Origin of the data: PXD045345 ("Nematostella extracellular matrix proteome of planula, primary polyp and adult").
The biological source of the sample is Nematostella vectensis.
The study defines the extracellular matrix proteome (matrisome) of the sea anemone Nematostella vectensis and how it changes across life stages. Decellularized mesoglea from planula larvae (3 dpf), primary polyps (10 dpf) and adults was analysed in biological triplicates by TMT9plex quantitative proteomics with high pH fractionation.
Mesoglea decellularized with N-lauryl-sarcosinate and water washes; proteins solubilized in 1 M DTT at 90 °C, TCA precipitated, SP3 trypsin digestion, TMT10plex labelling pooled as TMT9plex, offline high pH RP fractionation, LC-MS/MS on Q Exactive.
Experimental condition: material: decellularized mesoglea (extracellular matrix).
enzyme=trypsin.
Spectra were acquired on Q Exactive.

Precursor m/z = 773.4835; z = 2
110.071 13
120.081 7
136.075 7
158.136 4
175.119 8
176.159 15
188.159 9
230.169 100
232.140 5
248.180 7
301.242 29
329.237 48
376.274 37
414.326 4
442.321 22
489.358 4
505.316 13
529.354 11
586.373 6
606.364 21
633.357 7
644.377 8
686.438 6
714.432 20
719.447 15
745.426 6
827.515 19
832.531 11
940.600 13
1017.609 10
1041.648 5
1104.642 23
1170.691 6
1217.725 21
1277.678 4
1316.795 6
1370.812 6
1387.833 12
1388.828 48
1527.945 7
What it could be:
* (+229.16)-VISGQLLTEK(+229.16) | very high, 99%
Mods: a TMT 6/10/11-plex tag on the N-terminus and a TMT 6/10/11-plex tag on K10 | Chemical formula: C64[13C]8H126N14[15N]2O20 | Monoisotopic mass: 1544.9543 Da | Cleavages seen: 9 of 9 | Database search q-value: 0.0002 | Protein match: Phosphoinositide phospholipase C (NEMVEDRAFT_v1g174, A7RXP6) | Measured neutral mass: 1544.952 Da | Order not fixed by the main ion series: none
Annotation:
110.071 13 ?
120.081 7 ?
136.075 7 ?
158.136 4 ?
175.119 8 ?
176.159 15 ?
188.159 9 ?
230.169 100 whole tag
232.140 5 ?
248.180 7 ?
301.242 29 a1
329.237 48 b1
376.274 37 y1
414.326 4 a2
442.321 22 b2
489.358 4 ?
505.316 13 y2
529.354 11 b3
586.373 6 b4
606.364 21 y3
633.357 7 ?
644.377 8 ?
686.438 6 a5
714.432 20 b5
719.447 15 y4
745.426 6 ?
827.515 19 b6
832.531 11 y5
940.600 13 b7
1017.609 10 y7
1041.648 5 b8
1104.642 23 y8
1170.691 6 b9
1217.725 21 y9
1277.678 4 ?
1316.795 6 ?
1370.812 6 ?
1387.833 12 ?
1388.828 48 ?
1527.945 7 ?